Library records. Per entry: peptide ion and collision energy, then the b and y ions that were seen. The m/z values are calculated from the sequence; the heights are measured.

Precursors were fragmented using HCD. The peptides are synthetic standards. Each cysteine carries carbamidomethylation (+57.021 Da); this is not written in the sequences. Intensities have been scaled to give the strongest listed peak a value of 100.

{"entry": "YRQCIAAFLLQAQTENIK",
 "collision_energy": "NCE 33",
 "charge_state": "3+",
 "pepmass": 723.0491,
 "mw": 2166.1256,
 "mzs": [147.11, 260.20, 374.24, 432.21, 466.25, 503.28, 505.75, 604.33, 723.90, 732.39, 792.38, 803.43, 863.42, 897.45, 931.48, 1010.49, 1044.57, 1123.57, 1157.65, 1236.66],
 "intensities": [49, 18, 16, 11, 11, 18, 13, 32, 100, 29, 13, 60, 49, 12, 39, 92, 27, 55, 13, 14],
 "ann": ["y1", "y2", "y3", "b7²⁺", "y8²⁺", "y4", "b8²⁺", "y5", "y13²⁺", "y6", "b6", "y7", "b7", "b15²⁺", "y8", "b8", "y9", "b9", "y10", "b10"]}

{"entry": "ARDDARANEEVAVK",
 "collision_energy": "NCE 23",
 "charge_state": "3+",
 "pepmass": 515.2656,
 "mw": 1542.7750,
 "mzs": [147.11, 246.18, 317.22, 343.17, 416.29, 458.20, 543.80, 564.76, 601.31, 614.29, 649.81, 658.83, 685.34, 699.34],
 "intensities": [15, 4, 2, 3, 3, 51, 100, 12, 2, 8, 36, 2, 4, 40],
 "ann": ["y1", "y2", "y3", "b3", "y4", "b4", "y10²⁺", "b10²⁺", "y11²⁺", "b11²⁺", "b12²⁺", "y12²⁺", "b6", "b13²⁺"]}

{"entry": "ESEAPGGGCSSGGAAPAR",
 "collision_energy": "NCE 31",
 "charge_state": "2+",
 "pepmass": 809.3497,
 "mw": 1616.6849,
 "mzs": [175.12, 217.08, 343.21, 346.12, 414.25, 417.16, 485.28, 542.30, 552.75, 599.33, 601.27, 636.79, 686.36, 773.39, 933.42, 990.44, 1047.46, 1104.49, 1201.54, 1272.57],
 "intensities": [2, 4, 12, 10, 6, 3, 1, 2, 2, 5, 100, 16, 5, 7, 5, 7, 7, 13, 62, 3],
 "ann": ["y1", "b2", "y3", "b3", "y4", "b4", "y5", "y6", "y13²⁺", "y7", "y14²⁺", "y15²⁺", "y8", "y9", "y10", "y11", "y12", "y13", "y14", "y15"]}

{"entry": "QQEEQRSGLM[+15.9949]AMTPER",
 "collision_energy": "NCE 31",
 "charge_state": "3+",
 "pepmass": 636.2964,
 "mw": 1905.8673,
 "mzs": [175.12, 257.12, 401.21, 426.19, 502.26, 632.81, 633.30, 696.84, 704.34, 761.36, 825.88, 851.38, 889.91, 1021.48],
 "intensities": [40, 15, 47, 14, 75, 26, 83, 59, 98, 49, 100, 35, 17, 7],
 "ann": ["y1", "b2", "y3", "y7²⁺", "y4", "y11²⁺", "y5", "y12²⁺", "y6", "y13²⁺", "y14²⁺", "y7", "y15²⁺", "y9"]}

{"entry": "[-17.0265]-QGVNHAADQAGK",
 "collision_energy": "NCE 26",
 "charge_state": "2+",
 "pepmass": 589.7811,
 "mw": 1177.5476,
 "mzs": [147.11, 204.13, 268.13, 275.17, 382.17, 388.67, 399.20, 403.23, 452.70, 456.22, 488.22, 505.75, 516.73, 518.26, 519.23, 534.27, 589.29, 660.33, 661.31, 776.33, 797.39, 904.39, 911.43, 975.43, 1032.45],
 "intensities": [35, 97, 7, 49, 10, 3, 69, 85, 11, 47, 7, 9, 3, 33, 89, 1, 77, 100, 45, 67, 22, 28, 3, 35, 23],
 "ann": ["y1", "y2", "b3", "y3", "b4", "b8²⁺", "y8²⁺", "y4", "b9²⁺", "y9²⁺", "b10²⁺", "y10²⁺", "b11²⁺", "y5", "b5", "y11²⁺", "y6", "y7", "b7", "b8", "y8", "b9", "y9", "b10", "b11"]}

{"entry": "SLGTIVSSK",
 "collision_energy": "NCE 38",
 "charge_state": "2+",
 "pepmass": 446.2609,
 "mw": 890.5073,
 "mzs": [147.11, 201.12, 234.14, 258.14, 321.18, 359.19, 420.25, 533.33, 634.38, 691.40],
 "intensities": [27, 39, 44, 8, 100, 5, 60, 19, 8, 63],
 "ann": ["y1", "b2", "y2", "b3", "y3", "b4", "y4", "y5", "y6", "y7"]}

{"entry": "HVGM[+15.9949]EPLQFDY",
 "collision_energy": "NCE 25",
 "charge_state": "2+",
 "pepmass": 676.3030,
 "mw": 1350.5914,
 "mzs": [182.08, 237.13, 285.62, 297.11, 334.15, 390.69, 441.19, 444.18, 454.72, 528.25, 570.23, 572.24, 585.77, 667.29, 780.37, 782.37, 908.43, 1055.50, 1170.52],
 "intensities": [37, 5, 2, 52, 29, 17, 6, 25, 19, 15, 59, 7, 4, 8, 60, 9, 100, 37, 24],
 "ann": ["y1", "b2", "b5²⁺", "y2", "b6²⁺", "b7²⁺", "b4", "y3", "b8²⁺", "b9²⁺", "b5", "y4", "b10²⁺", "b6", "b7", "y6", "b8", "b9", "b10"]}

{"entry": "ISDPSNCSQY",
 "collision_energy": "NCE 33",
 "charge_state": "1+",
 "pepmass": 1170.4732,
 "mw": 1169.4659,
 "mzs": [310.14, 397.17, 500.24, 557.20, 614.28, 774.31, 855.33, 861.34, 970.36, 989.40],
 "intensities": [24, 8, 10, 16, 46, 47, 100, 18, 6, 10],
 "ann": ["y2", "y3", "b5", "y4", "b6", "b7", "y7", "b8", "y8", "b9"]}

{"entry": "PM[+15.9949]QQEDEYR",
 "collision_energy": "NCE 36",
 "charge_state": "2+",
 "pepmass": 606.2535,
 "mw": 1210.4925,
 "mzs": [175.12, 245.10, 338.18, 467.22, 582.25, 711.29, 839.35, 967.41, 1114.45],
 "intensities": [53, 66, 70, 45, 25, 55, 68, 100, 10],
 "ann": ["y1", "b2", "y2", "y3", "y4", "y5", "y6", "y7", "y8"]}

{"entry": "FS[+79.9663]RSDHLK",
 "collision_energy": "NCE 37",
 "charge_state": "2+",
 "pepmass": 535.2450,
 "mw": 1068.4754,
 "mzs": [147.11, 260.20, 378.21, 397.26, 599.31],
 "intensities": [100, 64, 3, 40, 8],
 "ann": ["y1", "y2", "y6²⁺", "y3", "y5"]}